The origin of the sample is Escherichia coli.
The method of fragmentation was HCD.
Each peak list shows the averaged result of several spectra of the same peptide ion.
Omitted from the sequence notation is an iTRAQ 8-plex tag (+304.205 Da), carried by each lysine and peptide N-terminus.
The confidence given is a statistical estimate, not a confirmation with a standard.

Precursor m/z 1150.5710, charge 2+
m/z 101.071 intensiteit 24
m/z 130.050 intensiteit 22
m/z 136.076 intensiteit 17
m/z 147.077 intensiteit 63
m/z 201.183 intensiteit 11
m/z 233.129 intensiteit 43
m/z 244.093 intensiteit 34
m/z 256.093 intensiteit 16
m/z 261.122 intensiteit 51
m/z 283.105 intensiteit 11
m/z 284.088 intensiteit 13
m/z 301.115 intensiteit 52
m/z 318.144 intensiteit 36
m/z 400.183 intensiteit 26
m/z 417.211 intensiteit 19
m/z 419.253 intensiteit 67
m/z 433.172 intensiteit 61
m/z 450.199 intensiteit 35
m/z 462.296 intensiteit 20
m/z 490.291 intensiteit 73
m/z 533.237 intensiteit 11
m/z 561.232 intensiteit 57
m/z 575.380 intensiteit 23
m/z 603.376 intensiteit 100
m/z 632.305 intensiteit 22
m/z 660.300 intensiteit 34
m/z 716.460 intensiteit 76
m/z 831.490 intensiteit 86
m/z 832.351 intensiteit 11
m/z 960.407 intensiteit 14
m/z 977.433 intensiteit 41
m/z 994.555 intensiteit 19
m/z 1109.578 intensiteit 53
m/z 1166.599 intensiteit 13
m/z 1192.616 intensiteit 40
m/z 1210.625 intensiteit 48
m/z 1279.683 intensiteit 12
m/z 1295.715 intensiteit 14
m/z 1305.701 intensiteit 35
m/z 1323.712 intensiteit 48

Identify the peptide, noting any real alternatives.
  NALIDYDTLPYGDQVGNQ, probability 99%

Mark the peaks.
mz,ion
101.071,imm Q
130.050,y1-NH3
136.076,imm Y
147.077,y1
244.093,y2-NH3
261.122,y2
301.115,y3-NH3
318.144,y3
400.183,y4-NH3
417.211,y4
419.253,b1
433.172,PYGD internal
462.296,a2
490.291,b2
561.232,PYGDQ internal
575.380,a3
603.376,b3
660.300,y6
716.460,b4
831.490,b5
960.407,y9-NH3
977.433,y9
994.555,b6
1109.578,b7
1192.616,b8-H2O
1210.625,b8
1295.715,a9
1305.701,b9-H2O
1323.712,b9

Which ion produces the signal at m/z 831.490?
At m/z 831.490 the ion is b5, which denotes the first 5 residues (NALID), charge 1+.

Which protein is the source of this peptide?
Phosphoethanolamine transferase EptC (eptC, P0CB39), residues 560 to 577.

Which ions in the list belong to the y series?
y1, y2, y3, y4, y6 and y9.